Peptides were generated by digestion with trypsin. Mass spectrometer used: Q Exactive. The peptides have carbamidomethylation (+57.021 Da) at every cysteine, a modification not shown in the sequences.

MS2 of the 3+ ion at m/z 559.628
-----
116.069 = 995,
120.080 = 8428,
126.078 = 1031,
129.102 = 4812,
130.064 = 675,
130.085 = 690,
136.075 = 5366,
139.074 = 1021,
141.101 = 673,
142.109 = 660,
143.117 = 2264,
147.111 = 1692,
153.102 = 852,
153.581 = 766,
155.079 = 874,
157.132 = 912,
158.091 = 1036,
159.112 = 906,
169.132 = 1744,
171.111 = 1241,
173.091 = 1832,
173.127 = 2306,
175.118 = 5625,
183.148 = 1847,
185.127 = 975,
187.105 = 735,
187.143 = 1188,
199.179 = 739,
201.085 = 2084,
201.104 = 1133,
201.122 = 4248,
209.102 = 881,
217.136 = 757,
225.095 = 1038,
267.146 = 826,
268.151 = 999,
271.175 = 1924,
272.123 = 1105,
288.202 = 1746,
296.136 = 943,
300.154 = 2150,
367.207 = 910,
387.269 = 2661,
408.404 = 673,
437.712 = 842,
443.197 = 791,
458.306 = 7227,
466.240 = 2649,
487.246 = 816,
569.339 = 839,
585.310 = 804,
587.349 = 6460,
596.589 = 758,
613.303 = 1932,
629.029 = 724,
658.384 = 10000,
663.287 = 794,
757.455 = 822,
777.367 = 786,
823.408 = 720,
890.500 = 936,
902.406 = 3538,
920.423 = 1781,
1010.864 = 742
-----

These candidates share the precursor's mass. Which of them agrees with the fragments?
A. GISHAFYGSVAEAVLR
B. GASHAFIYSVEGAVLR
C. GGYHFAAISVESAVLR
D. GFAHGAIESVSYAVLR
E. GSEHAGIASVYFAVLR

Best fit: A

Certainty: very strong, 99%
Peaks accounted for: immonium F = 120.080, immonium Y = 136.075, a2 = 143.117, b2-H2O = 153.102, y1-NH3 = 158.091, internal SV-CO = 159.112, b2 = 171.111, internal AE-CO = 173.091, internal IS-CO = 173.127, y1 = 175.118, internal SV = 187.105, internal AE = 201.085, internal IS = 201.122, internal HA = 209.102, internal SH = 225.095, y2-NH3 = 271.175, internal AEA = 272.123, y2 = 288.202, internal SHA = 296.136, internal VAE = 300.154, y3 = 387.269, y4 = 458.306, b5 = 466.240, y5-H2O = 569.339, a6 = 585.310, y5 = 587.349, b6 = 613.303, y6 = 658.384, y7 = 757.455, b9-H2O = 902.406, b9 = 920.423